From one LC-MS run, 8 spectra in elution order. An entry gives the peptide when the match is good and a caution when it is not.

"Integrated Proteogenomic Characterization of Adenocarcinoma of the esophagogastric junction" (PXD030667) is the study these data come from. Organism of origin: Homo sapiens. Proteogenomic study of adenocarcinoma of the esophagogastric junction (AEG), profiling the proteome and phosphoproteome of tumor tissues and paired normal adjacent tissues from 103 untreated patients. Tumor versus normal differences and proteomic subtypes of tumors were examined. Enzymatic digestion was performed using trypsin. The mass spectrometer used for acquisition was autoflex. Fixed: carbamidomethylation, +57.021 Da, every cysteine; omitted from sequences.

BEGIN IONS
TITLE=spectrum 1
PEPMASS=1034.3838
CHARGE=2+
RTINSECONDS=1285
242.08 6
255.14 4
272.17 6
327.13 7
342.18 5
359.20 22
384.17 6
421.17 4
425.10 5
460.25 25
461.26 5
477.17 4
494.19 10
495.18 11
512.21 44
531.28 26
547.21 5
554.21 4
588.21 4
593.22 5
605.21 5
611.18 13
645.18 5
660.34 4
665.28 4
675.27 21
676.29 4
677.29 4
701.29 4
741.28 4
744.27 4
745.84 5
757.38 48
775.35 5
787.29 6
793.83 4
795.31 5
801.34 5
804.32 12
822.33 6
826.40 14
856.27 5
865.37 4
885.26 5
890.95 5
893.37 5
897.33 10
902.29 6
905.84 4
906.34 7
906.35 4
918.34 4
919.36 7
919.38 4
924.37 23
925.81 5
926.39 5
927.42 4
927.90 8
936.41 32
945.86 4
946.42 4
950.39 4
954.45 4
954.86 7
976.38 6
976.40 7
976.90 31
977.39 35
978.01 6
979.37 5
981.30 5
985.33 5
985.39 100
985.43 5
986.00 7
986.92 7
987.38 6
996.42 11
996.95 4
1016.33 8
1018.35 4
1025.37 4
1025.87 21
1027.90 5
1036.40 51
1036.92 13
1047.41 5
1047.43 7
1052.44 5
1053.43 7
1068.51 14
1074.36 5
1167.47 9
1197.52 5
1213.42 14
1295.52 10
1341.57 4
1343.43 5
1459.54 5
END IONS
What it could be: {"AAS[Phospho]DGQYENQS[Phospho]PEATSPR": "almost certain, 98%"}
Elemental formula: C77H120N24O39P2 | Calculated mass: 2066.7620 Da | Share of listed intensity explained: 47% | Bond coverage: 12 of 17 | Measured neutral mass: 2066.753 Da | Stretches of unproven order: A1-D4, Q6-Y7, P17-R18
Assigned peaks: 272.17 is y2, 359.20 is y3, 460.25 is y4, 531.28 is y5, 660.34 is y6, 757.38 is y7, 924.37 is y8, 1052.44 is y9, 1295.52 is y11, 793.83 is y13^2, 822.33 is y14^2, 902.29 is b8, 1016.33 is b9, 342.18 is y3-NH3, 826.40 is y8-H3PO4, 906.35 is y8-H2O, 954.45 is y9-H3PO4, 1068.51 is y10-H3PO4, 327.13 is b4-H3PO4, 512.21 is b6-H3PO4, 675.27 is b7-H3PO4, 804.32 is b8-H3PO4, 885.26 is b8-NH3, 1213.42 is b11-H3PO4, 985.39 is prec-H3PO4^2, 1025.37 is prec-H2O^2, 1025.87 is prec-NH3^2, 421.17 is int(QYE)

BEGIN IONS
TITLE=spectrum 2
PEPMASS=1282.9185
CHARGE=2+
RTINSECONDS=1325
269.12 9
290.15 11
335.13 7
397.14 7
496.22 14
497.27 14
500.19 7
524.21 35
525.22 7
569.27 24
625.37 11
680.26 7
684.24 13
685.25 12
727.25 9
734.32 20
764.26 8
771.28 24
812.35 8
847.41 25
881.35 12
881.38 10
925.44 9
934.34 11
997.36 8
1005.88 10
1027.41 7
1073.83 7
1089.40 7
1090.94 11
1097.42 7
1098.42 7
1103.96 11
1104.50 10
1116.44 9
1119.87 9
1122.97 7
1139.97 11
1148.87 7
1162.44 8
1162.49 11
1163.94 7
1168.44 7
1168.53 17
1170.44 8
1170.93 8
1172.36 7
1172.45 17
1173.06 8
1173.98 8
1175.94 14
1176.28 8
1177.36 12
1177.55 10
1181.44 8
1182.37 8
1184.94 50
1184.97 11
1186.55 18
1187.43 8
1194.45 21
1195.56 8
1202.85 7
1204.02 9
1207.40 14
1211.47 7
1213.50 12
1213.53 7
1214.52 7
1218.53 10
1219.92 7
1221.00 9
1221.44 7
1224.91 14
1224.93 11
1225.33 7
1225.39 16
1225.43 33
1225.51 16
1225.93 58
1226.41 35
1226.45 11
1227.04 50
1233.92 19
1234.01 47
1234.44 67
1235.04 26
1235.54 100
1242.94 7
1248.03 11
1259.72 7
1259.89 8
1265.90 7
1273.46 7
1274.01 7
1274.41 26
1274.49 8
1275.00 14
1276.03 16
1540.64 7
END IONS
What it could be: {"DGDHVCSPTGPASS[Phospho]S[Phospho]GEDDDEDR": "less likely, 25%", "DGDHVCSPTGPAS[Phospho]S[Phospho]SGEDDDEDR": "less likely, 20%", "DGDHVCSPTGPAS[Phospho]SS[Phospho]GEDDDEDR": "less likely, 15%", "DGDHVCSPT[Phospho]GPASS[Phospho]SGEDDDEDR": "less likely, 10%"}
Too few site-determining ions to place the modification firmly.
Measured neutral mass: 2563.822 Da
Assigned peaks, taking the likeliest candidate: 290.15 is y2, 764.26 is y6, 1225.39 is y22^2, 524.21 is b5, 684.24 is b6, 771.28 is b7, 1073.83 is b20^2, 496.22 is a5, 1233.92 is prec-H3PO4^2, 1274.41 is prec-NH3^2

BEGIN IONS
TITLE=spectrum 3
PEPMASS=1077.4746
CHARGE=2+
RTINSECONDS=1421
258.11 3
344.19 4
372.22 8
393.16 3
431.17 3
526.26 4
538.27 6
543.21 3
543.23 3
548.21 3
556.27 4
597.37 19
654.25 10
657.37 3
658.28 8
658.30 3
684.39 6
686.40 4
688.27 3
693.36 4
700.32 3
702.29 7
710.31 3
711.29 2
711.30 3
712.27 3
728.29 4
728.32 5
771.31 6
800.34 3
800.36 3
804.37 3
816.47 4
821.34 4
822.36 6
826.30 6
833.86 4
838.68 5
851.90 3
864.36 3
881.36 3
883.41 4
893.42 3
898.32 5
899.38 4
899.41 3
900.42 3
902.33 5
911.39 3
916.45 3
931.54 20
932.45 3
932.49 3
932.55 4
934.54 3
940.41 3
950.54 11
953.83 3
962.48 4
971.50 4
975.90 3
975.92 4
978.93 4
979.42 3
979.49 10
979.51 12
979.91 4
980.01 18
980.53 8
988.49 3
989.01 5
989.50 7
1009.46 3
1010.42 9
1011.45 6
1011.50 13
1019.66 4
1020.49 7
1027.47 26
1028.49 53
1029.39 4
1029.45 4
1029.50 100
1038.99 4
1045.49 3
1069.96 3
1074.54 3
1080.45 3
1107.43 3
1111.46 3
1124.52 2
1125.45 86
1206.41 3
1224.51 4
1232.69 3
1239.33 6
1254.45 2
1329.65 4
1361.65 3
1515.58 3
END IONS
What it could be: {"KQST[Phospho]EGDALDPPAS[Phospho]PKPAGK": "more likely than not, 80%", "KQS[Phospho]TEGDALDPPAS[Phospho]PKPAGK": "less likely, 20%"}
Too few site-determining ions to place the modification firmly.
Measured neutral mass: 2152.935 Da
Assigned peaks, taking the likeliest candidate: 372.22 is y4, 597.37 is y6, 344.19 is b3, 654.25 is b5, 826.30 is b7, 1010.42 is b9, 1125.45 is b10, 975.92 is b18^2, 931.54 is y10-H3PO4, 1011.50 is y10-H2O, 900.42 is y18-H3PO4^2, 556.27 is b5-H3PO4, 728.32 is b7-H3PO4, 1027.47 is b10-H3PO4, 1107.43 is b10-H2O, 1124.52 is b11-H3PO4, 1028.49 is prec-H3PO4^2, 658.30 is int(PPAS[Phospho]PK)

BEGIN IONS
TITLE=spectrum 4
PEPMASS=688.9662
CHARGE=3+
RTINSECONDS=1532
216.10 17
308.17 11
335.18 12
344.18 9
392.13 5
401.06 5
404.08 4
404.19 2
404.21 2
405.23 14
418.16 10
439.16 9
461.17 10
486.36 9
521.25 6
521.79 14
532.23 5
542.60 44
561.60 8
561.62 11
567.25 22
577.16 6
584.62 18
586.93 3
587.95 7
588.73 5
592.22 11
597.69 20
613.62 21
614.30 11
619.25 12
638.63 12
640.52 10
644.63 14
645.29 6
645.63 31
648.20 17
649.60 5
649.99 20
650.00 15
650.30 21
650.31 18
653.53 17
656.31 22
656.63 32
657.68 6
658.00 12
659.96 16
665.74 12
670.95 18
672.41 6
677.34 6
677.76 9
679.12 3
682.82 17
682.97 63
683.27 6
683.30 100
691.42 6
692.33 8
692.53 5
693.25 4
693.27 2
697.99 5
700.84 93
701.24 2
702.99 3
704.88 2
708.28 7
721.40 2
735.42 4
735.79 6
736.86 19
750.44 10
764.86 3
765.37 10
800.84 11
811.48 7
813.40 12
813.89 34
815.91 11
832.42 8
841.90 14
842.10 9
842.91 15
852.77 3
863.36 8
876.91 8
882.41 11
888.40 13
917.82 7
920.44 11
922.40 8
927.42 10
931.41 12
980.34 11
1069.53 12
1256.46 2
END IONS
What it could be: {"QSS[Phospho]GPGASSGTSGDHGELVVR": "about even, 55%", "QS[Phospho]SGPGASSGTSGDHGELVVR": "less likely, 35%"}
Too few site-determining ions to place the modification firmly.
Measured neutral mass: 2063.877 Da
Assigned peaks, taking the likeliest candidate: 672.41 is y6, 405.23 is y7^2, 700.84 is y14^2, 764.86 is y16^2, 813.40 is y17^2, 841.90 is y18^2, 216.10 is b2, 1256.46 is b14, 692.33 is y14-NH3^2, 577.16 is b6-NH3, 567.25 is b7-H3PO4, 648.20 is b7-NH3, 980.34 is b11-NH3, 656.31 is prec-H3PO4^3, 682.97 is prec-H2O^3, 683.30 is prec-NH3^3, 439.16 is int(DHGE)

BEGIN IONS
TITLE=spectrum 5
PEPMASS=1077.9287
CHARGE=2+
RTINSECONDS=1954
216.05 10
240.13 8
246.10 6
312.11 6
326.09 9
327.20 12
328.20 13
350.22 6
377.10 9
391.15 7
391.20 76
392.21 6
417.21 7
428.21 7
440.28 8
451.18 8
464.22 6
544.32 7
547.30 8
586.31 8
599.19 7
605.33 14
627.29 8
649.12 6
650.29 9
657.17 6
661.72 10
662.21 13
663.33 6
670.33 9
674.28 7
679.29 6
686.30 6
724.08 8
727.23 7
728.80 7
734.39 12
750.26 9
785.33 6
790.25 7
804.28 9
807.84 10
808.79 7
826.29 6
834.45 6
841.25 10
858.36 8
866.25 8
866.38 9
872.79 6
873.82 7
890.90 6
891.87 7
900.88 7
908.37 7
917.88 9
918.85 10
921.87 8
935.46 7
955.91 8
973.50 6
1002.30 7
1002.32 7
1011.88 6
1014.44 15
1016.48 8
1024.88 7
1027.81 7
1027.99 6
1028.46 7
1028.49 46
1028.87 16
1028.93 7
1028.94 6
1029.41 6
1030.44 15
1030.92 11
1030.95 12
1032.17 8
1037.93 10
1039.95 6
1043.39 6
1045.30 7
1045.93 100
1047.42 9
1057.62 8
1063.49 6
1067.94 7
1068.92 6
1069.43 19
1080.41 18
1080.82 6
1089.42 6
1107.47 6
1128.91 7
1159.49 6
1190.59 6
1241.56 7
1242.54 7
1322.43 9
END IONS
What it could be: {"RM[Oxidation]DSEDVY[Phospho]DDVETIPM[Oxidation]K": "more likely than not, 80%", "RM[Oxidation]DS[Phospho]EDVYDDVETIPM[Oxidation]K": "less likely, 10%"}
Too few site-determining ions to place the modification firmly.
Measured neutral mass: 2153.843 Da
Assigned peaks, taking the likeliest candidate: 391.20 is y3, 605.33 is y5, 734.39 is y6, 1063.49 is y9, 750.26 is b6, 1322.43 is b10, 661.72 is b10^2, 826.29 is b13^2, 440.28 is y4-CH4SO, 873.82 is b14-H2O^2, 1028.94 is prec-H3PO4^2, 1045.93 is prec-CH4SO^2, 1068.92 is prec-H2O^2, 1069.43 is prec-NH3^2

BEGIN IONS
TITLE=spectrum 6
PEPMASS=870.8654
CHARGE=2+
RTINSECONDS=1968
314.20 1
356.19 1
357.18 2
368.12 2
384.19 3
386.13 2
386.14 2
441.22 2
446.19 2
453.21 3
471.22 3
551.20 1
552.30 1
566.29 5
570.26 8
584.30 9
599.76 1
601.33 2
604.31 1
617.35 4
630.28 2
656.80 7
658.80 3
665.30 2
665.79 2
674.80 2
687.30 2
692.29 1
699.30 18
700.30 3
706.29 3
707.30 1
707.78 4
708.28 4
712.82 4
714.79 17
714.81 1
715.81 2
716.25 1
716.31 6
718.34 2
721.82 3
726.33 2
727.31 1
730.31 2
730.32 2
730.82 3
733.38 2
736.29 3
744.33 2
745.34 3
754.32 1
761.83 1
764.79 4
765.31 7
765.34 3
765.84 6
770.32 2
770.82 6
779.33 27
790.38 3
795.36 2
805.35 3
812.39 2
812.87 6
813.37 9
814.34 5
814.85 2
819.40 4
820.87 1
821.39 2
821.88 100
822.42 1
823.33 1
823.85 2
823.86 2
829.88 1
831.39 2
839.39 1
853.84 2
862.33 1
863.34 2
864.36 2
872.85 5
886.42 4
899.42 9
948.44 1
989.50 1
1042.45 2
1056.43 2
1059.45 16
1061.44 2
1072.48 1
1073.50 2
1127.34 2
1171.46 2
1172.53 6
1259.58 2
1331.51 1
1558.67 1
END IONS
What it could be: {"LSNS[Phospho]SLCSIEEEHR": "more likely than not, 65%", "LS[Phospho]NSSLCSIEEEHR": "less likely, 30%"}
Too few site-determining ions to place the modification firmly.
Measured neutral mass: 1739.716 Da
Assigned peaks, taking the likeliest candidate: 441.22 is y3, 570.26 is y4, 699.30 is y5, 812.39 is y6, 899.42 is y7, 1059.45 is y8, 1172.53 is y9, 1259.58 is y10, 630.28 is y10^2, 814.34 is y13^2, 1042.45 is b9, 1171.46 is b10, 795.36 is y6-NH3, 721.82 is y12-H3PO4^2, 765.34 is y13-H3PO4^2, 384.19 is b4-H3PO4, 471.22 is b5-H3PO4, 584.30 is b6-H3PO4, 744.33 is b7-H3PO4, 1073.50 is b10-H3PO4, 821.88 is prec-H3PO4^2, 368.12 is int(S[Phospho]SL)

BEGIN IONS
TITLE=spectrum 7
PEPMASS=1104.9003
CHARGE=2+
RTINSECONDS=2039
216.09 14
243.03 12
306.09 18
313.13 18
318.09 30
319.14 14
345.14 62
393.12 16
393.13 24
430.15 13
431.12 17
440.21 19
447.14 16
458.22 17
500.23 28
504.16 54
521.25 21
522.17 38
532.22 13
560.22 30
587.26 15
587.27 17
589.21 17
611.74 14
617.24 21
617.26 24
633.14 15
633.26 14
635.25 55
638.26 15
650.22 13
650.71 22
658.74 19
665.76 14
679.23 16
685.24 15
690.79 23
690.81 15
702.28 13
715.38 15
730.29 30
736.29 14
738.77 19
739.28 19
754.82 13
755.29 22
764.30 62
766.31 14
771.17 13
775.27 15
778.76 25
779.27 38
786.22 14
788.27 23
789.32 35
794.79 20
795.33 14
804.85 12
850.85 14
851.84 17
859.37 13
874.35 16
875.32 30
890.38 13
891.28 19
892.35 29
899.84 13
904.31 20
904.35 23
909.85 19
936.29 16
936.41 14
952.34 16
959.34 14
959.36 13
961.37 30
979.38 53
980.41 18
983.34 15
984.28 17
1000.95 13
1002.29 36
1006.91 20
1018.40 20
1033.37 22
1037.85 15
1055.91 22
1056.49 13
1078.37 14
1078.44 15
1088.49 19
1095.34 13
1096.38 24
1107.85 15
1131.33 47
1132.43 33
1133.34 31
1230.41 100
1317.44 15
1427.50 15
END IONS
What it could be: {"IHSNS[Phospho]S[Phospho]SEEVSQELESDDG": "about even, 40%", "IHS[Phospho]NSS[Phospho]SEEVSQELESDDG": "about even, 40%", "IHSNS[Phospho]SS[Phospho]EEVSQELESDDG": "less likely, 5%", "IHS[Phospho]NSSS[Phospho]EEVSQELESDDG": "less likely, 5%"}
Too few site-determining ions to place the modification firmly.
Measured neutral mass: 2207.786 Da
Assigned peaks, taking the likeliest candidate: 306.09 is y3, 393.13 is y4, 522.17 is y5, 635.25 is y6, 764.30 is y7, 892.35 is y8, 979.38 is y9, 1078.44 is y10, 786.22 is b6, 1002.29 is b8, 1131.33 is b9, 1230.41 is b10, 1317.44 is b11, 952.34 is b16^2, 504.16 is y5-H2O, 617.24 is y6-H2O, 874.35 is y8-H2O, 875.32 is y8-NH3, 961.37 is y9-H2O, 521.25 is b5-H3PO4, 775.27 is b7-H3PO4, 904.31 is b8-H3PO4, 984.28 is b8-H2O, 1033.37 is b9-H3PO4, 1132.43 is b10-H3PO4, 650.22 is b11-H2O^2, 650.71 is b11-NH3^2, 1427.50 is b12-H2O, 778.76 is b13-H2O^2, 779.27 is b13-NH3^2, 795.33 is b14-H3PO4^2, 899.84 is b15-H2O^2, 1018.40 is b18-H3PO4^2, 1055.91 is prec-H3PO4^2, 1096.38 is prec-NH3^2, 318.09 is int(SDD), 345.14 is int(SQE), 447.14 is int(ESDD), 458.22 is int(SQEL), 500.23 is int(QELE)

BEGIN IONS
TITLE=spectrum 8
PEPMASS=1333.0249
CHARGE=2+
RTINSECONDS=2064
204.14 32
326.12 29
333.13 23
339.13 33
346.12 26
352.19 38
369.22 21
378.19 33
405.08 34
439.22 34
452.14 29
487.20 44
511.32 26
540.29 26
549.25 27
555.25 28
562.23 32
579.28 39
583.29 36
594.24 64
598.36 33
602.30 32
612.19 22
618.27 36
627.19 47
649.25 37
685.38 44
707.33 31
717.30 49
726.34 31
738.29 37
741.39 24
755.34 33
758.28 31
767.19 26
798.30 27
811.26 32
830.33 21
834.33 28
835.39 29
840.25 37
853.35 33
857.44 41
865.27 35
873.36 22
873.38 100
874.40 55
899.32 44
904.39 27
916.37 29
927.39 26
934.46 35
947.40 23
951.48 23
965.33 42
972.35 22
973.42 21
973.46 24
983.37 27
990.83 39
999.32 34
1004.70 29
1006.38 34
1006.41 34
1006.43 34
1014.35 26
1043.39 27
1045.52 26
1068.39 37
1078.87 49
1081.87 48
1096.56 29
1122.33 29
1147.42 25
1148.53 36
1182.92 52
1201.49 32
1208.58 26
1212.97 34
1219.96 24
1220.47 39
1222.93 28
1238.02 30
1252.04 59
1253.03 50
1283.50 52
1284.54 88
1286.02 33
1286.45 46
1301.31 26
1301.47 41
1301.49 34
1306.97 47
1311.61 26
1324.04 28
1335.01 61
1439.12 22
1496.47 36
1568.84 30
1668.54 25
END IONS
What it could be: {"LDS[Phospho]SEMDHSENEDYTM[Oxidation]SSPLPGK": "about even, 55%", "LDSS[Phospho]EMDHSENEDYTM[Oxidation]SSPLPGK": "less likely, 30%"}
Too few site-determining ions to place the modification firmly.
Measured neutral mass: 2664.035 Da
Assigned peaks, taking the likeliest candidate: 204.14 is y2, 511.32 is y5, 598.36 is y6, 685.38 is y7, 904.39 is y16^2, 612.19 is b5, 990.83 is b16^2, 1182.92 is b20^2, 840.25 is b7-H2O, 1222.93 is b21-NH3^2